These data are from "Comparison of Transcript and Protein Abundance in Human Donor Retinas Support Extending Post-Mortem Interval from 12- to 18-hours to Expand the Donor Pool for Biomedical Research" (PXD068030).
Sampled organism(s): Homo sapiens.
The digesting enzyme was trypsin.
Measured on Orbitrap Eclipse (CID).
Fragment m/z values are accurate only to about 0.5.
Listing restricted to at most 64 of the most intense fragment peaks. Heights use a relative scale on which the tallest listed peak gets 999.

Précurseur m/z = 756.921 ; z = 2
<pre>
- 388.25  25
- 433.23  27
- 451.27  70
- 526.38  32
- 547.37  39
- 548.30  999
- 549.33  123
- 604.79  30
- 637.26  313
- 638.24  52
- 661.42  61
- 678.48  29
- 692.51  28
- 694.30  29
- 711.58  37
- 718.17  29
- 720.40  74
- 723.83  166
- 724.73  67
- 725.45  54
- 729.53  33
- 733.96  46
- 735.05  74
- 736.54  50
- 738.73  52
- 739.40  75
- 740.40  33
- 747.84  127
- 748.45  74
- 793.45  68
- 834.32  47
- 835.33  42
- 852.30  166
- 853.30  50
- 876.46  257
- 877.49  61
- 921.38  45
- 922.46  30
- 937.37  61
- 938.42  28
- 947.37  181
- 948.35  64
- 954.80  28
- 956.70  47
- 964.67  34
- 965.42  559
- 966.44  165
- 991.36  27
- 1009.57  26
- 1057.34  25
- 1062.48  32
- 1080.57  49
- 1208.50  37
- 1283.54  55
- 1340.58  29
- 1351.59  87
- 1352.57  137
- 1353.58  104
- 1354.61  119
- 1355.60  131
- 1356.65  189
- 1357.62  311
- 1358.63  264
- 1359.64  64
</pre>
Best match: (tmtpro)-GC(cam)DGGTIPK(tmtpro)
How sure: 99%
Calculated mass: 1511.8263 Da | Bond coverage: 5 of 8 | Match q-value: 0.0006 | Neutral mass: 1511.827 Da | Order not shown by the fragments: G1-D3, G5-T6
Fragment annotation:
  548.30 y2
  965.42 b7
  637.26 b3
  876.46 y6
  947.37 b7-18
  852.30 b6
  966.44 b7 13C
  747.84 prec-18^2+
  549.33 y2 13C
  451.27 y1
  948.35 b7-18 13C
  661.42 y3
  877.49 y6 13C
  638.24 b3 13C
  853.30 b6 13C
  834.32 b6-18
  1062.48 b8
  694.30 b4
  433.23 y1-18